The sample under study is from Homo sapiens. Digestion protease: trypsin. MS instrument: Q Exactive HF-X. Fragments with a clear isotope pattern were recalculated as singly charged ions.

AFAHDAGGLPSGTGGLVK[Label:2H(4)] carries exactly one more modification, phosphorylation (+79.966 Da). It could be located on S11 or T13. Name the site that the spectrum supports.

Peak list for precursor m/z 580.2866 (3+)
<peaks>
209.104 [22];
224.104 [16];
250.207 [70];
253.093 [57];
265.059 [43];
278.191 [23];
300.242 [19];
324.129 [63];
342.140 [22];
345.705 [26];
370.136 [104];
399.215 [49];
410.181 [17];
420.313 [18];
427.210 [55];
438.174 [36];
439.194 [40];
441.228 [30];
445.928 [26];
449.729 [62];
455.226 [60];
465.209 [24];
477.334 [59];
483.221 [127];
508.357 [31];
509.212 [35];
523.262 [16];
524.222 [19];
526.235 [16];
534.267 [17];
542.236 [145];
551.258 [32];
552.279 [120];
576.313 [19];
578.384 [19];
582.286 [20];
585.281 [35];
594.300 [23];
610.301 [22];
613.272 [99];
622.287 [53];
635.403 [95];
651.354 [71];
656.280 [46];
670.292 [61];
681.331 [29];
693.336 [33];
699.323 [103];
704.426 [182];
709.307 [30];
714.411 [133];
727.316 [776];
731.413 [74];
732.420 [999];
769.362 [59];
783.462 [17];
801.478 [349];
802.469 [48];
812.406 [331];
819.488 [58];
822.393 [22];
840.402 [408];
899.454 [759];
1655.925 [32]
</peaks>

It is on S11, making the peptide AFAHDAGGLPS[Phospho]GTGGLVK[Label:2H(4)]. The ions y6 at 578.384 and y7 at 635.403 fit S11 and not T13.

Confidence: near certain
Ions assigned: 209.104: int AH, 250.207: y2, 253.093: int HD, 265.059: int PS[Phospho], 324.129: int AHD, 399.215: a4, 420.313: y4, 427.210: b4, 441.228: y9-H2O 2+, 477.334: y5, 524.222: b5-H2O, 542.236: b5, 578.384: y6, 585.281: a6, 613.272: b6, 635.403: y7, 670.292: b7, 699.323: a8, 704.426: y8-H3PO4, 709.307: b8-H2O, 727.316: b8, 801.478: y9-H3PO4, 812.406: a9, 822.393: b9-H2O, 840.402: b9, 899.454: y9